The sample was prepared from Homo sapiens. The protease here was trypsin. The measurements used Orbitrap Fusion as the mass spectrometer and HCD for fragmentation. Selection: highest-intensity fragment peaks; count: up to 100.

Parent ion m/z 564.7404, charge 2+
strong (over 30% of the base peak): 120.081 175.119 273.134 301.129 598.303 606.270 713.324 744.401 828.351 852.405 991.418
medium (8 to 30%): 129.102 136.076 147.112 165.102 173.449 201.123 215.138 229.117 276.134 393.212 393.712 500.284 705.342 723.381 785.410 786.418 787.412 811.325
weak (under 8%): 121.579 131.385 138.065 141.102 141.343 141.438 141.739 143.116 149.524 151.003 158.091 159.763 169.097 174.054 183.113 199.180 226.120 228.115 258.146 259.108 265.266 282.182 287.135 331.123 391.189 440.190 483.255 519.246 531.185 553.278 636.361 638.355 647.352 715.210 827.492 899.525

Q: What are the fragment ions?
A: y1 +R 175.119, y4 +FFE 598.303, y5 +D 713.324, y6 +D 828.351, y7 +Y 991.418, b2 +HY 301.129, b4 +DD 531.185, y1-NH3 158.091, y2-NH3 287.135, y6-NH3 811.325, a2 273.134, imm F 120.081, imm Y 136.076

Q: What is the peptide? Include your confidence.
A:
1. HYDDFFER: 99%